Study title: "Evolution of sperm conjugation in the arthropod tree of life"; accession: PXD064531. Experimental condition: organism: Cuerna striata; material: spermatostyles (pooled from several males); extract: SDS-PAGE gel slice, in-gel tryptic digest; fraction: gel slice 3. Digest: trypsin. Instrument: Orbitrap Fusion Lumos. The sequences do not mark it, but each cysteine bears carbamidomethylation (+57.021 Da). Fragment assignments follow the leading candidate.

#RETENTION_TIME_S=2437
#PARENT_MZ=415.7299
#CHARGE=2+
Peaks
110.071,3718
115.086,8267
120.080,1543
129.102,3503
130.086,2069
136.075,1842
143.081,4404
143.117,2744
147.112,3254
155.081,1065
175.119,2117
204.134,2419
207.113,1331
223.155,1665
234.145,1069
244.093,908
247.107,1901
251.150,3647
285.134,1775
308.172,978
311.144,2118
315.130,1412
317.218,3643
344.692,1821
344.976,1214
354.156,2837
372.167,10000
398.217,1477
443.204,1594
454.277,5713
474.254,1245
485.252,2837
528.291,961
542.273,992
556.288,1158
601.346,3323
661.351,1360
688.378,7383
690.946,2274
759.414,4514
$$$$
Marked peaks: imm. H (110.071), a_2 (115.086), imm. F (120.080), y_1-H2O (129.102), y_1-NH3 (130.086), b_2 (143.081), y_1 (147.112), y_2 (204.134), int. HL-CO (223.155), int. HL (251.150), int. FH (285.134), int. HLG (308.172), y_3 (317.218), y_6++ (344.692), int. SFH-H2O (354.156), int. SFH (372.167), int. FHL (398.217), int. ASFH (443.204), y_4 (454.277), int. SFHL (485.252), y_5 (601.346), y_6 (688.378), y_7 (759.414)
Call: AASFHLGK (99%)
Mods: none
Formula: C38H59N11O10
Error: +0.7 ppm
Share of listed intensity explained: 76%
Cleavages seen: 7 of 7
Observed mass: 829.445 Da
Order not fixed by the main ion series: none